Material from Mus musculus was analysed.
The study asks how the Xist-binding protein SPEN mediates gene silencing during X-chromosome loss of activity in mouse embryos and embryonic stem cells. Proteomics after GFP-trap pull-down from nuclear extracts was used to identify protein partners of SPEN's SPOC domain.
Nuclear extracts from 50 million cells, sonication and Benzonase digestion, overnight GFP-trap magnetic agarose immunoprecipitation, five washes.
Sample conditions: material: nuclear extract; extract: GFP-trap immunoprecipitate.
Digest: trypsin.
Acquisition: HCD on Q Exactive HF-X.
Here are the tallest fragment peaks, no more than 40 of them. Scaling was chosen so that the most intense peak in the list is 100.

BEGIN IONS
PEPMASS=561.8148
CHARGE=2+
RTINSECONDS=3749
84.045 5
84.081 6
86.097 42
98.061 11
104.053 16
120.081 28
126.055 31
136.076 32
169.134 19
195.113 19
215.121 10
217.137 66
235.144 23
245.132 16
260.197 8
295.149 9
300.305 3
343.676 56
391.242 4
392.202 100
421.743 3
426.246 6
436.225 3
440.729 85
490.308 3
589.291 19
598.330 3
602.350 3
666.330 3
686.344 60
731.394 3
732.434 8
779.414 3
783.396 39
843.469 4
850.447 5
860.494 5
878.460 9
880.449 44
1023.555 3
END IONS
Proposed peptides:
#1 VYQLEVMLK [high, 99%]
Molecular formula: C52H87N11O14S
Precursor mass error: -0.4 ppm
Matched intensity: 22%
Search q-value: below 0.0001
Protein match: Signal-induced proliferation-associated 1-like protein 3 (Sipa1l3, G3X9J0)
Observed mass: 1121.615 Da
Identified fragments: 86.10 is immonium L/I; 136.08 is immonium Y; 235.14 is a2; 245.13 is b2-H2O; 104.05 is immonium M; 260.20 is y2; 732.43 is y6; 84.08 is immonium K-NH3; 84.05 is immonium E-H2O; 860.49 is y7; 843.47 is y7-NH3; 391.24 is y3; 490.31 is y4; 421.74 is y7-H2O^2; 1023.56 is y8
Looks chimeric with: MLPPPPMWR, 2+, precursor 562.79. Ions: 589.29 is y4; 686.34 is y5; 783.40 is y6; 880.45 is y7